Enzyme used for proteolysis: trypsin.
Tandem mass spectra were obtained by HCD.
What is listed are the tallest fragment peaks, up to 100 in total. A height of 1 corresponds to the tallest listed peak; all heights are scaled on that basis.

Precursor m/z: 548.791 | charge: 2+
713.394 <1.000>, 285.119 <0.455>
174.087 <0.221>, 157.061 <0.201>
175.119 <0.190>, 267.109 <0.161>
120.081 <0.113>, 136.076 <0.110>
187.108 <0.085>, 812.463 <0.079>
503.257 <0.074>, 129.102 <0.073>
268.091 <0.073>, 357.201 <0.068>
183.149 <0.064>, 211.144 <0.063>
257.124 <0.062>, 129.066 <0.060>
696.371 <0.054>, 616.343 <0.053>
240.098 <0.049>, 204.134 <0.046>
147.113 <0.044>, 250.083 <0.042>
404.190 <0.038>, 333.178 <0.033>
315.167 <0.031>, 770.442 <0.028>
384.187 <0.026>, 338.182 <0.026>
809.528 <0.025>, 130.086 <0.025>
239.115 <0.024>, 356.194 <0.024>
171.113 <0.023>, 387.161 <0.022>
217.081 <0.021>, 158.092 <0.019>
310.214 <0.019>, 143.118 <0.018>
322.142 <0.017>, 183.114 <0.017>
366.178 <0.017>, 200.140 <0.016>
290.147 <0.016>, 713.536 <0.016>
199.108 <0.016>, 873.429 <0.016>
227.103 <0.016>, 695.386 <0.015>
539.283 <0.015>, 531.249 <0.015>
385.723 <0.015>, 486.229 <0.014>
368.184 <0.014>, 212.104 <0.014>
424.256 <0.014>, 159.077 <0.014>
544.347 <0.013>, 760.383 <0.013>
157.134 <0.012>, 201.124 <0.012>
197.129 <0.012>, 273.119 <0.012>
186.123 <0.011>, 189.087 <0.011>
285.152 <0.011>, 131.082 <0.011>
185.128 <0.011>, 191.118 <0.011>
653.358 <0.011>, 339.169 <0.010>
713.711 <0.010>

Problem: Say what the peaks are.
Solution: 175.119: y1 +R; 290.147: y2 +D; 404.190: y3 +N; 503.257: y4 +V; 616.343: y5 +L; 713.394: y6 +P; 357.201: y6++; 812.463: y7 +V; 157.061: b1 +(fo)-Q; 285.119: b2 +Q; 384.187: b3 +V; 158.092: y1-NH3; 273.119: y2-NH3; 387.161: y3-NH3; 486.229: y4-NH3; 695.386: y6-H2O; 696.371: y6-NH3; 267.109: b2-H2O; 268.091: b2-NH3; 366.178: b3-H2O; 129.066: a1; 257.124: a2; 356.194: a3; 183.149: internal PL-CO; 197.129: internal VP; 211.144: internal PL; 310.214: internal VPL; 424.256: internal PLVN; 539.283: internal PLVND

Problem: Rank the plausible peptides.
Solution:
- (fo)-QQVPLVNDR [probable, 90%]

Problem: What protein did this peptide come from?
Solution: Cytochrome b559 subunit alpha (psbE, A0A0R6LUS3, Undaria pinnatifida), residues 62 to 70 (other genes whose proteins hold it: 2).

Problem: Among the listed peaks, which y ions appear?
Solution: y1, y2, y3, y4, y5, y6 and y7.